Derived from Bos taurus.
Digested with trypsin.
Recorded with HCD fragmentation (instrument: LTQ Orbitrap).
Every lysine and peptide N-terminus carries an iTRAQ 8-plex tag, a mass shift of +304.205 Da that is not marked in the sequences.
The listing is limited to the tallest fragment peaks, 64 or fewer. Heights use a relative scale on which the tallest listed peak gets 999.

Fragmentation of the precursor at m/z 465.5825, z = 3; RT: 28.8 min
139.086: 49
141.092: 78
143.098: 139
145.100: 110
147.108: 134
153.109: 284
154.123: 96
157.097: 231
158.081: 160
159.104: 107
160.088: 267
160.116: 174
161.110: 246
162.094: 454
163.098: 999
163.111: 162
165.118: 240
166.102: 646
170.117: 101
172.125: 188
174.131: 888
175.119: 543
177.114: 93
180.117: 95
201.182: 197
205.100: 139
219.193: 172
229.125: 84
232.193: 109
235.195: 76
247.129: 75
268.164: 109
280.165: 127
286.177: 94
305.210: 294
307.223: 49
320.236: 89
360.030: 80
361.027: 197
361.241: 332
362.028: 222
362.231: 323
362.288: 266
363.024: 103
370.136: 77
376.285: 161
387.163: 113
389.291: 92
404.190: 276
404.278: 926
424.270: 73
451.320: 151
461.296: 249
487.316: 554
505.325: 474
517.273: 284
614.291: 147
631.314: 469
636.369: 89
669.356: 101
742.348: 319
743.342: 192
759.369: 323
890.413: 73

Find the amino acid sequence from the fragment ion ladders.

The precursor ion at m/z 465.5825 carries charge 3+, so its neutral mass is 1393.726 Da.

y ions, from the C-terminus, starting at water plus a proton (19.018):
y1 175.119: +156.101 = R
y3 404.190: +229.071 = possibly D + N (order not shown)
y4 517.273: +113.083 = L/I
y5 631.314: +114.041 = N
y6 759.369: +128.055 = Q
y7 890.413: +131.044 = M
Delta (MH+ - last y): 504.32 = possibly L/I + S, or T + V, after taking off the terminal +304.21 (order not shown)

b fragments, read from the N-terminus, starting with one proton (1.007):
b1 404.278: +403.271 = V with the terminal +304.21
b2 505.325: +101.047 = T
b3 636.369: +131.044 = M

Sequence with mass gaps: VTMQNL(229.071 Da)R. Each L may be isoleucine.

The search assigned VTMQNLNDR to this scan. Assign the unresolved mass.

229.071 = ND (calculated 229.070)
Total: 1393.729 Da calculated, 1393.726 Da from the precursor.

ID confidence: near certain
Peak labels: 175.119 y1 | 404.190 y3 | 517.273 y4 | 631.314 y5 | 759.369 y6 | 890.413 y7 | 404.278 b1 | 505.325 b2 | 636.369 b3 | 387.163 y3-NH3 | 614.291 y5-NH3 | 742.348 y6-NH3 | 487.316 b2-H2O | 376.285 a1 | 305.210 cleaved tag